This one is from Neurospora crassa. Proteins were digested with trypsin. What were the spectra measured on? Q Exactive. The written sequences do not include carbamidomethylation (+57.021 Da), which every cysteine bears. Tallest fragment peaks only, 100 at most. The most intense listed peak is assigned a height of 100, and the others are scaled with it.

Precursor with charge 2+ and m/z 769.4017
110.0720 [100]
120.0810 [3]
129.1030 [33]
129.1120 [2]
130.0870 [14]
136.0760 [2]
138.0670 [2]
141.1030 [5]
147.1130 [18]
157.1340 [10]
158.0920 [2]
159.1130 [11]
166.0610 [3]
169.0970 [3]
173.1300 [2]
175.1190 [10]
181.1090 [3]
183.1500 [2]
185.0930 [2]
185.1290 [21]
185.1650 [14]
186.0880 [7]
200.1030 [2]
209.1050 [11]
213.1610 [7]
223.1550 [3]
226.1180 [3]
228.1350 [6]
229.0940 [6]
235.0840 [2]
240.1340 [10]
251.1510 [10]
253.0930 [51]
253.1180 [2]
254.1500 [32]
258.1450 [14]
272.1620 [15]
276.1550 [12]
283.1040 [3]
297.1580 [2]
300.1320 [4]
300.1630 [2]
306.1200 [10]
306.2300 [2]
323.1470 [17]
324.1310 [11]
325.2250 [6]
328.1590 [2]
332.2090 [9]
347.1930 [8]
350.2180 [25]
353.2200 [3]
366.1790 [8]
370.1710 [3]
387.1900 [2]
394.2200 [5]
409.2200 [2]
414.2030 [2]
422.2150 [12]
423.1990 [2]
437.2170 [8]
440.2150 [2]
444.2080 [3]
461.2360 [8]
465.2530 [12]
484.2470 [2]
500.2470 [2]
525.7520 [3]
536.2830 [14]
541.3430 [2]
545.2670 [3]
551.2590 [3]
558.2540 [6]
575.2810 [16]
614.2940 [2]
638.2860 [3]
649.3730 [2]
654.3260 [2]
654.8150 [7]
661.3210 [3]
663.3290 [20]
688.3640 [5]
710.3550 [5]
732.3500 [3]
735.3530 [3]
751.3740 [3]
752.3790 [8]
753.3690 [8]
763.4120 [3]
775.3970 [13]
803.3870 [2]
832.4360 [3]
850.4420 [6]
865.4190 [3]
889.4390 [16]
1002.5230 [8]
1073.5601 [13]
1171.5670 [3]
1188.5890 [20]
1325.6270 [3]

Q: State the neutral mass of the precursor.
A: 1536.789 Da. Working: subtract the proton mass 1.00728 from the m/z, then multiply by 2.

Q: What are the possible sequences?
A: VLHDALNSINNAEK (confident, 99%)

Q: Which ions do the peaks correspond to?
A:
- y1, 147.1130
- y2, 276.1550
- y3, 347.1930
- y4, 461.2360
- y5, 575.2810
- y6, 688.3640
- y7, 775.3970
- y8, 889.4390
- y9, 1002.5230
- y10, 1073.5601
- y11, 1188.5890
- y12^2, 663.3290
- b2, 213.1610
- b3, 350.2180
- b5, 536.2830
- b6, 649.3730
- b7, 763.4120
- b8, 850.4420
- y1-H2O, 129.1030
- y1-NH3, 130.0870
- y2-H2O, 258.1450
- y4-NH3, 444.2080
- y5-NH3, 558.2540
- y11-NH3, 1171.5670
- y12-H2O^2, 654.3260
- y12-NH3^2, 654.8150
- b3-H2O, 332.2090
- b8-H2O, 832.4360
- a2, 185.1650
- int. AL-CO, 157.1340
- int. NA-CO, 158.0920
- int. AL, 185.1290
- int. NA, 186.0880
- int. LH-CO, 223.1550
- int. LN, 228.1350
- int. NN, 229.0940
- int. LH, 251.1510
- int. HD, 253.0930
- int. NNA, 300.1320
- int. HDA, 324.1310
- int. LHD, 366.1790
- int. LHDA, 437.2170
- imm. H, 110.0720

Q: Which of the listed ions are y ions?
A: y1, y2, y3, y4, y5, y6, y7, y8, y9, y10, y11 and y12.